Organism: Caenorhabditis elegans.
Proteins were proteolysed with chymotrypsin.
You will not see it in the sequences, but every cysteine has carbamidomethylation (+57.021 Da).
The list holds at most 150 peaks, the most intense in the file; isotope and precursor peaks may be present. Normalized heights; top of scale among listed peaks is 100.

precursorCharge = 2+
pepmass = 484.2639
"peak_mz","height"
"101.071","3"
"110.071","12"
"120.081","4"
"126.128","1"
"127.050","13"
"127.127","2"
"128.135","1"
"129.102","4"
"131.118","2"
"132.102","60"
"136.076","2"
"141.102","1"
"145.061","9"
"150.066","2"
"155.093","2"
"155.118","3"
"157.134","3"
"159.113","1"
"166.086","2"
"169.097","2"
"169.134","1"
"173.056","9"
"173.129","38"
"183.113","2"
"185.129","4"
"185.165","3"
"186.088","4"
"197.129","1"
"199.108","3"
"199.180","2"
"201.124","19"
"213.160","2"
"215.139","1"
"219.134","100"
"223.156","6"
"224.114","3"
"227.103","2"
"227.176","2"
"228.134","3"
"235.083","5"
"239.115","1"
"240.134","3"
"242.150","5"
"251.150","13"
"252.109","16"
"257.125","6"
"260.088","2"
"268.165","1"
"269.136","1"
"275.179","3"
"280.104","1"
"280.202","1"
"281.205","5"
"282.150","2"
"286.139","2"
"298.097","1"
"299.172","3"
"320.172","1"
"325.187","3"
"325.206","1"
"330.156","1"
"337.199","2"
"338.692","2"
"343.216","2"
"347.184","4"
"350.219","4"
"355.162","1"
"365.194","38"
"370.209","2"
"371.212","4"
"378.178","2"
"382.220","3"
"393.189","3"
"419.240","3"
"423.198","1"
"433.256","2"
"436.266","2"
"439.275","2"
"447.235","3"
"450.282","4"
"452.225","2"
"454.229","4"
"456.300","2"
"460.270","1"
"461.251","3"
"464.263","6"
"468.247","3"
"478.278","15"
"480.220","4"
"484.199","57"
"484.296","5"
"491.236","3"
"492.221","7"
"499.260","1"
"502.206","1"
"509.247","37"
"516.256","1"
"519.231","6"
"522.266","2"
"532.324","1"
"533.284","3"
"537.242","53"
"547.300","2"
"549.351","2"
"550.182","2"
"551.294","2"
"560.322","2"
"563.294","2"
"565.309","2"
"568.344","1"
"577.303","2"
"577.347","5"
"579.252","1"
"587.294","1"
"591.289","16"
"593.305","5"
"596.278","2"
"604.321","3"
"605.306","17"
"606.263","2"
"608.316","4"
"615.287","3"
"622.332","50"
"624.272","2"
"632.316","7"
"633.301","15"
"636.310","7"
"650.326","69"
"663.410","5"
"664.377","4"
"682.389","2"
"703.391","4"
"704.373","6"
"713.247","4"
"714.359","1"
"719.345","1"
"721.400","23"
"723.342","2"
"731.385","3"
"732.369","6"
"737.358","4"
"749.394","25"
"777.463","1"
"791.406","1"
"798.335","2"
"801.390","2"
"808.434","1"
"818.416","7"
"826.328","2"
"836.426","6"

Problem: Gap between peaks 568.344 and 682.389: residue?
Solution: Gap: 114.045 | Match: asparagine (N) | Residue mass: 114.043

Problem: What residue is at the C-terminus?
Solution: Leucine or isoleucine (L/I).

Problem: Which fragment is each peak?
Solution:
132.102,y1 +L
219.134,y2 +S
568.344,y5 +HLV
682.389,y6 +N
173.056,b2 +GD
286.139,b3 +L
537.242,b5 +NH
650.326,b6 +L
749.394,b7 +V
836.426,b8 +S
201.124,y2-H2O
664.377,y6-H2O
777.463,y7-H2O
447.235,y8-NH3++
519.231,b5-H2O
632.316,b6-H2O
633.301,b6-NH3
731.385,b7-H2O
732.369,b7-NH3
818.416,b8-H2O
145.061,a2
509.247,a5
622.332,a6
721.400,a7
808.434,a8
185.165,LV-CO internal
213.160,LV internal
223.156,HL-CO internal
224.114,NH-CO internal
228.134,LN internal
251.150,HL internal
252.109,NH internal
350.219,HLV internal
365.194,LNH internal
464.263,NHLV internal
478.278,LNHL internal
480.220,DLNH internal
110.071,imm. H

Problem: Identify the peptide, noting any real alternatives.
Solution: GDLNHLVSL
Estimated probability: 99%